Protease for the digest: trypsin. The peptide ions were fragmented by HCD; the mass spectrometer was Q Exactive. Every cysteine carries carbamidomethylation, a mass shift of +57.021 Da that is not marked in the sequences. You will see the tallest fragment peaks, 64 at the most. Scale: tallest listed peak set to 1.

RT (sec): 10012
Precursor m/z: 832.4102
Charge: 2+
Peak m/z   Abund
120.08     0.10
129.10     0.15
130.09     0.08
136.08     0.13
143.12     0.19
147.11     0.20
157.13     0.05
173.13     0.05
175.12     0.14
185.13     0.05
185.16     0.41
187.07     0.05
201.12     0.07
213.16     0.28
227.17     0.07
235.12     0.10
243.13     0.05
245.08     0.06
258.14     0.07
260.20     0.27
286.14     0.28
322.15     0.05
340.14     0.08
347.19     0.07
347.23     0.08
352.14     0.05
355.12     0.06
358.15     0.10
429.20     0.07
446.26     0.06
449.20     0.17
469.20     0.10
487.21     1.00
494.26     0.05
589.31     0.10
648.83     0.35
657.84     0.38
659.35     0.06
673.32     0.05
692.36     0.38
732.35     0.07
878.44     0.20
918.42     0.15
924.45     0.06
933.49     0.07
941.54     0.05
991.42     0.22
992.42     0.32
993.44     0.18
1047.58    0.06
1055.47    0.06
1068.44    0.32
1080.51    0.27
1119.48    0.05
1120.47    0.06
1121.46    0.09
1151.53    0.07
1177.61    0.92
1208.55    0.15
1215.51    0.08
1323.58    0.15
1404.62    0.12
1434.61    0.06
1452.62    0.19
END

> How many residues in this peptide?
14 residues long.

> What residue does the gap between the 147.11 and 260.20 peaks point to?
They sit 113.09 apart, and that matches leucine or isoleucine (L/I) (residue mass 113.08).

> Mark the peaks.
y1 147.11, y2 260.20, y4 446.26, y9 933.49, y11 1177.61, y11^2 589.31, y12^2 657.84, b3 487.21, b9 1119.48, b12 1404.62, y1-H2O 129.10, y1-NH3 130.09, y12-H2O^2 648.83, b3-H2O 469.20, a2 322.15, int. SAV 258.14, int. VAD 286.14, immonium F 120.08, immonium Y 136.08

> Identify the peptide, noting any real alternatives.
YWHPFTESAVADIK, firm, 99%

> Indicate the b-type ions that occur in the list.
b3, b9 and b12.